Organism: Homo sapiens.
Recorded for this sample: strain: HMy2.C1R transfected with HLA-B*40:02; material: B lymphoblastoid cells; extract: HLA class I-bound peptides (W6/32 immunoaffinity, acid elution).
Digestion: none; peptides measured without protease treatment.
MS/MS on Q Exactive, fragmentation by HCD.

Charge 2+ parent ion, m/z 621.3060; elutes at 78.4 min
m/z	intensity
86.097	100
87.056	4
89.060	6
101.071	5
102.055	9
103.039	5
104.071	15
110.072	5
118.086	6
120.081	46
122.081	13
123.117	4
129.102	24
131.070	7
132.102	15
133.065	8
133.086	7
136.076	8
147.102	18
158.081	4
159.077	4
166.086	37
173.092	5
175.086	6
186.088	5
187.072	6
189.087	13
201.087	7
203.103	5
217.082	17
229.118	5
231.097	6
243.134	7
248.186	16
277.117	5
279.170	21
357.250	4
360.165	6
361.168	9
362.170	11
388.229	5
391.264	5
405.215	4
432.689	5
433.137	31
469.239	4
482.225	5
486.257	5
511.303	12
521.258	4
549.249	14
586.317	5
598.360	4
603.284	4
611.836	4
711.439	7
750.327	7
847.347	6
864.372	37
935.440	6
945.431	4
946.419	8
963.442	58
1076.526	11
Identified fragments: 166.09 = y1 +F; 279.17 = y2 +L; 405.22 = b3 +KEF; 750.33 = b6 +SEE; 864.37 = b7 +N; 432.69 = b7²⁺; 963.44 = b8 +V; 482.23 = b8²⁺; 1076.53 = b9 +L; 847.35 = b7-NH3; 945.43 = b8-H2O; 946.42 = b8-NH3; 935.44 = a8; 189.09 = internal-SE-CO; 217.08 = internal-SE; 277.12 = internal-EF; 86.10 = immonium L/I; 87.06 = immonium N; 102.06 = immonium E; 120.08 = immonium F
First choice: KEFSEENVLF (prob. 99%)
Formula: C57H84N12O19; Monoisotopic mass: 1240.5976 Da; Intensity explained: 53%; Taxon: Homo sapiens